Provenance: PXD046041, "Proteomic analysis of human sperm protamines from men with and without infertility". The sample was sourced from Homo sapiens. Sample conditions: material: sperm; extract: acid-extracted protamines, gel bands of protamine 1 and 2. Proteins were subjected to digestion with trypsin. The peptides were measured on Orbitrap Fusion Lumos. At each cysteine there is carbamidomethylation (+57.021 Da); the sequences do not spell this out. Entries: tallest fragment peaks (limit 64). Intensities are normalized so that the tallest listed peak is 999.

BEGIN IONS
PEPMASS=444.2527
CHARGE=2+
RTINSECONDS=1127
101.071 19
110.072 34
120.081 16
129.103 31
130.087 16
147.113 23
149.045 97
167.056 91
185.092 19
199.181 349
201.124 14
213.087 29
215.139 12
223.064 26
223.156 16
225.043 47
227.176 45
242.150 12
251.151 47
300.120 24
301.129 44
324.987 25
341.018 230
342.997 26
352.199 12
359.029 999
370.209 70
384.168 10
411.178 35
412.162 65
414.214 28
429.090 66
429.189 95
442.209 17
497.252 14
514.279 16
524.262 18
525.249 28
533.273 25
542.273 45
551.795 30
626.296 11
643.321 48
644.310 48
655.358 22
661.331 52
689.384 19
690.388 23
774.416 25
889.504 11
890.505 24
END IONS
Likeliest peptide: LIQYHLT
Reliability: highly likely
Modifications: none | Molecular formula: C42H66N10O11 | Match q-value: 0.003 | Protein: A-kinase anchor protein 4 (AKAP4, Q5JQC9) | Organism: Homo sapiens | Neutral mass: 886.491 Da | Residues the ladder does not order: L6-T7
Fragment ions: 370.209 y3+; 533.273 y4+; 661.331 y5+; 774.416 y6+; 227.176 b2+; 655.358 b5+; 215.139 y2-H2O+; 352.199 y3-H2O+; 643.321 y5-H2O+; 644.310 y5-NH3+; 199.181 a2+; 414.214 internal-YHL; 429.189 internal-QYH; 542.273 internal-IQYH; 101.071 imm. Q; 110.072 imm. H